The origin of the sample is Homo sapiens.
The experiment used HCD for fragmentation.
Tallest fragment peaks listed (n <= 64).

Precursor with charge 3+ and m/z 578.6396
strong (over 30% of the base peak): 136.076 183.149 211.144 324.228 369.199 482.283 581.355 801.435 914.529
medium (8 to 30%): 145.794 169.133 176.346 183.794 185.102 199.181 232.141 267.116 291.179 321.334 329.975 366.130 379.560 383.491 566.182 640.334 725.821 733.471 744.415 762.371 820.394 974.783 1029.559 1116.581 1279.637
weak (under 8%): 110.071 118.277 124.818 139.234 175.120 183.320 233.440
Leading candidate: PLLMYSDLGYVIHGR
Match confidence: 99%
Mods: none
Theoretical neutral mass: 1732.8971 Da
Intensity explained: 80%
Backbone bonds with an ion: 13 of 14
Protein match: Ectonucleotide pyrophosphatase/phosphodiesterase family member 7 (ENPP7, Q6UWV6)
Species: Homo sapiens
Measured neutral mass: 1732.897 Da
Peak identities: immonium H 110.071 | immonium Y 136.076 | y1 175.120 | a2 183.149 | y3 2+ 185.102 | b2 211.144 | y2 232.141 | y5 2+ 291.179 | b3 324.228 | int(YSD) 366.130 | y3 369.199 | y4 482.283 | y5 581.355 | y6 744.415 | y7 801.435 | b7 820.394 | y8 914.529 | y9 1029.559 | y10 1116.581 | y11 1279.637